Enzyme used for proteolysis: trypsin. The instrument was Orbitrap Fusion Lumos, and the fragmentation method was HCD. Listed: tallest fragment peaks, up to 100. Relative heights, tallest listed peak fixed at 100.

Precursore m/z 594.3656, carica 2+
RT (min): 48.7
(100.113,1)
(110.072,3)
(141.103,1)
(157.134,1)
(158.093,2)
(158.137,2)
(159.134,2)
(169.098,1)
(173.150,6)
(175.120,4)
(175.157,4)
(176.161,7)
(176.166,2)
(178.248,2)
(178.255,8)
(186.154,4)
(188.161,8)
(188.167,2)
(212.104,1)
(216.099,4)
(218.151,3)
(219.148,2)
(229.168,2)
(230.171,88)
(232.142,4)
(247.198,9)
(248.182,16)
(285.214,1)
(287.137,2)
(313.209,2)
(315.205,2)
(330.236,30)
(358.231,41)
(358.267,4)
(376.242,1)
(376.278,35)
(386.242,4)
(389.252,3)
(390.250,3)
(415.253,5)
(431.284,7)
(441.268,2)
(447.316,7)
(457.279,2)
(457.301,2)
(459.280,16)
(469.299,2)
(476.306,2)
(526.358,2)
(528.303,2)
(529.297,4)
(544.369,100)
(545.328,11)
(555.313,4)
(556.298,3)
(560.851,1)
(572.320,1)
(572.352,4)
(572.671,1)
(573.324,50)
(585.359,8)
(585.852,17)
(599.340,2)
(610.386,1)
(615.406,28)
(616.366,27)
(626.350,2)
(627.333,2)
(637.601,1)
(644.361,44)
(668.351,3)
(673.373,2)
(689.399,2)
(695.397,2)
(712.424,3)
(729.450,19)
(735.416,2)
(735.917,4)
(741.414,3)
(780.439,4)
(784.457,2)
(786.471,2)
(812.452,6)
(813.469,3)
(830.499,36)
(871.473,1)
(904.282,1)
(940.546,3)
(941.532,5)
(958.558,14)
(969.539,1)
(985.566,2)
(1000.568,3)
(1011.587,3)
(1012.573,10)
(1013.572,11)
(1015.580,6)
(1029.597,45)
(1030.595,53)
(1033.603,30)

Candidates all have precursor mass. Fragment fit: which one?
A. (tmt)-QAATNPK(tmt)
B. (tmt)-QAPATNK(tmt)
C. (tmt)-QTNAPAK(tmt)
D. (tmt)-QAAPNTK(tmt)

C

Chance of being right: 99%
What each peak is: 376.278 -> y1, 447.316 -> y2, 544.369 -> y3, 615.406 -> y4, 729.450 -> y5, 830.499 -> y6, 358.231 -> b1, 459.280 -> b2, 573.324 -> b3, 644.361 -> b4, 741.414 -> b5, 812.452 -> b6, 358.267 -> y1-H2O, 526.358 -> y3-H2O, 712.424 -> y5-NH3, 813.469 -> y6-NH3, 441.268 -> b2-H2O, 555.313 -> b3-H2O, 556.298 -> b3-NH3, 626.350 -> b4-H2O, 627.333 -> b4-NH3, 330.236 -> a1, 431.284 -> a2, 545.328 -> a3, 616.366 -> a4, 784.457 -> a6, 585.359 -> p-H2O(2+), 585.852 -> p-NH3(2+), 141.103 -> internal AP-CO, 169.098 -> internal AP, 216.099 -> internal TN, 287.137 -> internal TNA, 230.171 -> whole tag